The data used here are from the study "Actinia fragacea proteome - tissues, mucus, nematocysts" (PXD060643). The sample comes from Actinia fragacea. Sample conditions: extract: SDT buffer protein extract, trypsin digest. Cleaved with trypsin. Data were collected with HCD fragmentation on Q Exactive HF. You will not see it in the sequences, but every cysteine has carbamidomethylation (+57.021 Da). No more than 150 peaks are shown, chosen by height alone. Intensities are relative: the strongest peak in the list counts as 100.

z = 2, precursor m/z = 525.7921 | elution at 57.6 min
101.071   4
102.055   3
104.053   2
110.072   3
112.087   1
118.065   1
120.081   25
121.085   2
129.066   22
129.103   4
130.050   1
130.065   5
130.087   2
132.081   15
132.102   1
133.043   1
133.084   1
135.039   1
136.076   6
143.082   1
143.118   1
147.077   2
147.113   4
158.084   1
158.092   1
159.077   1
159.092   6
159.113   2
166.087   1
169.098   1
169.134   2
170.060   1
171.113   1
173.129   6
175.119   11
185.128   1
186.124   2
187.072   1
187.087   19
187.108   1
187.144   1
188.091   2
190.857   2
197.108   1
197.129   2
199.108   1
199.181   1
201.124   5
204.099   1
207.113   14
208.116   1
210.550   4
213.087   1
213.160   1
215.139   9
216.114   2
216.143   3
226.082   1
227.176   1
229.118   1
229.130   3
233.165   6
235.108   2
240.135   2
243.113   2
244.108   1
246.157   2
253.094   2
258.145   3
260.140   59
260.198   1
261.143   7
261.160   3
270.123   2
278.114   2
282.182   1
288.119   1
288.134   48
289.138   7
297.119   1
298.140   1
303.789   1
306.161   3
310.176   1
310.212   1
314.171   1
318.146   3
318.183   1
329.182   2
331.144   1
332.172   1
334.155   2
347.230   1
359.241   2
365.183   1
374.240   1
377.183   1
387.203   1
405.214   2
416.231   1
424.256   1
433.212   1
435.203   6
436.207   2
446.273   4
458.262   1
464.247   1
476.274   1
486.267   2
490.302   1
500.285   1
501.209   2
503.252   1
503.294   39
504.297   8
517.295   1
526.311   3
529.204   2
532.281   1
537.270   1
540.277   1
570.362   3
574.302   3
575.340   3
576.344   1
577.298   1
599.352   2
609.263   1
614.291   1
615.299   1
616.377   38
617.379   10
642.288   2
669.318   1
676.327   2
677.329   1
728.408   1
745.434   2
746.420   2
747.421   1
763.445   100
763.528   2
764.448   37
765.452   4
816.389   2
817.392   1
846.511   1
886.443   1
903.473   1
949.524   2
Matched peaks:
- 175.119: y1 +R
- 246.157: y2 +A
- 359.241: y3 +I
- 446.273: y4 +S
- 503.294: y5 +G
- 616.377: y6 +I
- 763.445: y7 +F
- 949.524: y8 +W
- 288.134: b2 +TW
- 435.203: b3 +F
- 158.092: y1-NH3
- 229.130: y2-NH3
- 486.267: y5-NH3
- 599.352: y6-NH3
- 745.434: y7-H2O
- 746.420: y7-NH3
- 270.123: b2-H2O
- 260.140: a2
- 143.118: int. IG-CO
- 171.113: int. IG
- 173.129: int. SI-CO
- 185.128: int. IA
- 201.124: int. SI
- 233.165: int. FI-CO
- 240.135: int. IGS-H2O
- 258.145: int. IGS
- 261.160: int. FI
- 306.161: int. WF-CO
- 318.183: int. FIG
- 329.182: int. GSIA
- 334.155: int. WF
- 405.214: int. FIGS
- 112.087: imm R-NH3
- 120.081: imm F
- 159.092: imm W
- 121.085: imm F 13C
- 261.143: a2 13C
- 289.138: b2 13C
- 436.207: b3 13C
- 504.297: y5 13C
- 617.379: y6 13C
- 747.421: y7-NH3 13C
- 764.448: y7 13C
- 765.452: y7 13C2
Interpretation: TWFIGSIAR
Confidence: near certain
Other possibilities: none close
Monoisotopic mass: 1049.5658 Da | Mass error: +3.6 ppm | Cleavages seen: 8 of 8 | Source protein: Uncharacterized protein LOC116307658 (LOC116307658, A0A6P8J2H8) | Protein positions: 450-458 | Order not shown by the fragments: none